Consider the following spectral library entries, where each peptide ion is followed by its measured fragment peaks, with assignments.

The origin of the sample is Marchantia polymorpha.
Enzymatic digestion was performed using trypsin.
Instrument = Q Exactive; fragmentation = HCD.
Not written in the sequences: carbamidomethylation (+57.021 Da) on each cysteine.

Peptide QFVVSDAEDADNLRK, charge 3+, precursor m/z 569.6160
[101.072]=26 [a1]
[102.056]=42 [immonium E]
[110.072]=29
[120.081]=73 [immonium F]
[129.103]=80 [y1-H2O]
[130.087]=27 [y1-NH3]
[136.076]=49
[147.113]=52 [y1]
[157.098]=24
[171.150]=25
[173.130]=30
[179.049]=27
[187.108]=50
[201.088]=32
[201.123]=49
[207.051]=67
[210.026]=44
[214.120]=25
[215.139]=63
[223.108]=29
[229.155]=40
[243.135]=74
[248.141]=26 [a2]
[279.118]=34
[292.132]=54
[321.701]=80
[405.746]=24
[449.261]=25
[516.260]=30 [y9^2+]
[530.342]=30 [y4]
[542.320]=80
[585.302]=25
[617.290]=81 [y11^2+]
[642.395]=100
[666.826]=59 [y12^2+]
[716.397]=33
[729.356]=25 [b7-H2O]
[810.486]=76
[831.428]=28 [y7]
[897.514]=80
Estimated confidence: 0.99

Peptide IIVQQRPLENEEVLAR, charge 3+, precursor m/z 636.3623
[101.072]=6 [immonium Q]
[110.072]=5
[120.081]=13
[129.102]=20
[136.076]=15
[147.077]=6
[157.098]=5
[173.129]=6
[175.120]=9 [y1]
[182.082]=7
[185.165]=18 [internal IV-CO]
[187.109]=9
[199.181]=72 [a2]
[201.124]=9
[207.114]=7
[213.160]=15 [internal IV]
[227.175]=40 [b2]
[228.135]=5 [internal VQ]
[235.108]=18
[243.135]=5 [internal LE]
[258.145]=6
[270.183]=6
[277.157]=6
[281.114]=8
[339.207]=8
[342.202]=17 [internal EVL]
[357.215]=9
[362.224]=6
[368.147]=7
[373.187]=12
[476.285]=5
[587.353]=6 [y5]
[727.394]=15 [y12^2+]
[782.912]=10 [y13-NH3^2+]
[791.422]=34 [y13^2+]
[830.440]=5 [y7]
[832.935]=7
[840.956]=100 [y14^2+]
[897.495]=19 [y15^2+]
[1169.596]=5
Estimated confidence: 0.99

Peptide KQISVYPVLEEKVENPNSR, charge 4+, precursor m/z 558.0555
[102.055]=15 [immonium E]
[120.081]=15 [b2-H2O^2+]
[129.103]=73
[132.102]=36
[136.076]=100 [immonium Y]
[147.113]=11
[169.134]=34 [internal PV-CO]
[185.165]=91 [internal VL-CO]
[197.129]=20 [internal PV]
[200.139]=17
[201.123]=10 [internal IS]
[213.160]=44 [internal VL]
[215.140]=13 [internal LE-CO]
[216.097]=10
[229.155]=11
[240.135]=12 [b2-NH3]
[243.134]=11 [internal LE]
[246.181]=32
[472.253]=10 [y8^2+]
[473.249]=20 [y4]
[504.268]=9 [y13^3+]
[504.604]=11 [y13^3+ M+1]
[536.776]=12 [y9^2+]
[556.346]=37 [b5]
[586.357]=26
[587.282]=13
[592.294]=11 [y10-H2O^2+]
[601.296]=11 [y10^2+]
[631.326]=13
[656.358]=9
[657.837]=47 [y11^2+]
[674.842]=16
[707.372]=18 [y12^2+]
[716.334]=21 [y6]
[719.411]=38 [b6]
[731.384]=32
[755.897]=28 [y13^2+]
[815.396]=23 [y7]
[945.513]=10
[1046.552]=12
Estimated confidence: 0.90

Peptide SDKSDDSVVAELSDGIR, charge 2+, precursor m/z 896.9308
[129.103]=98
[166.087]=17
[173.129]=31 [internal LS-CO]
[175.119]=23 [y1]
[201.124]=45 [internal LS]
[226.119]=14
[279.171]=100
[296.197]=88
[313.153]=16 [b3-H2O]
[313.189]=21
[314.209]=24
[331.162]=16 [b3]
[345.225]=65 [y3]
[384.225]=36
[418.192]=18 [b4]
[454.266]=31
[479.287]=57
[497.311]=17
[533.219]=22 [b5]
[547.284]=19 [y5]
[648.247]=27 [b6]
[660.368]=27 [y6]
[696.408]=14
[706.354]=44
[757.903]=13
[758.407]=14
[789.412]=25 [y7]
[795.903]=30 [y15^2+]
[834.346]=17 [b8]
[860.449]=59 [y8]
[887.931]=25 [precursor-H2O^2+]
[959.520]=70 [y9]
[1004.513]=18
[1058.591]=18 [y10]
[1105.605]=80
[1145.625]=27 [y11]
[1189.631]=21
[1260.648]=18 [y12]
[1462.709]=28 [y14]
[1514.794]=34
Estimated confidence: 0.99